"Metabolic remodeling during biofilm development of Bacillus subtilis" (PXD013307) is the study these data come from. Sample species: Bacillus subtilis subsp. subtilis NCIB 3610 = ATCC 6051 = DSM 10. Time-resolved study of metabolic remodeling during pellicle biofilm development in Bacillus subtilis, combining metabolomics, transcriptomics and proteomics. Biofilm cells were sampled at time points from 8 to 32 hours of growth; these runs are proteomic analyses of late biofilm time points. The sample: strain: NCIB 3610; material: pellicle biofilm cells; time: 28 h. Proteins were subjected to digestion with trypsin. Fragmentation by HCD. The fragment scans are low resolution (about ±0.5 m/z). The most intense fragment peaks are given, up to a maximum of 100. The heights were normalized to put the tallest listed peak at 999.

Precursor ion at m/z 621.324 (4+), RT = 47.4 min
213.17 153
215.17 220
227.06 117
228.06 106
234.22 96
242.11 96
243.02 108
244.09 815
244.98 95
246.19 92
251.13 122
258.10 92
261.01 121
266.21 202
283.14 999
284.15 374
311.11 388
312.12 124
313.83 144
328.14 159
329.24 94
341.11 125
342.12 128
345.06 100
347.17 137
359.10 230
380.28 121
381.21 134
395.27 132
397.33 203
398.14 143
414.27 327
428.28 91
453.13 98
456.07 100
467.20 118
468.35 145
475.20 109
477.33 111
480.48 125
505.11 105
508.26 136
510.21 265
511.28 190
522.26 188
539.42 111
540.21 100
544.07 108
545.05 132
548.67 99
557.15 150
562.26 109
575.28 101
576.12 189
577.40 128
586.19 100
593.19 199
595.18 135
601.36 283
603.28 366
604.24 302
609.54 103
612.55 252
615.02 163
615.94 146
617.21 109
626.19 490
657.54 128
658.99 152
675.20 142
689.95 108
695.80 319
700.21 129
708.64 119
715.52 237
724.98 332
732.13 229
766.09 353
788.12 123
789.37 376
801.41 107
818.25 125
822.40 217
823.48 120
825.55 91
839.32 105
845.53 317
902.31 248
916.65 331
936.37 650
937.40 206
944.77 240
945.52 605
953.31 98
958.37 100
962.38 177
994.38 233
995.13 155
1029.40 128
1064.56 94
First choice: FYSPVGGMITIDHKPITDYSLK
Est. probability: 0.99
Theoretical neutral mass: 2481.2614 Da | Bond coverage: 11 of 21 | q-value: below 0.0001 | Protein: Uncharacterized ABC transporter ATP-binding protein YknU (yknU, O31707) | Position in protein: 385-406 | Species: Bacillus subtilis | Order taken from the database: F1-Y2, V5-G6, G7-I9, D12-H13, P15-D18, S20-K22
Peak labels: y3 (347.17), y4 (510.21), y8 (936.37), y9 (1064.56), y11(2+) (658.99), y12(2+) (715.52), y13(2+) (766.09), y16(2+) (916.65), y18(2+) (994.38), y19(3+) (695.80), y20(3+) (724.98), b2 (311.11), a2 (283.14), y7 or b8 (839.32), y8 iso1 (937.40)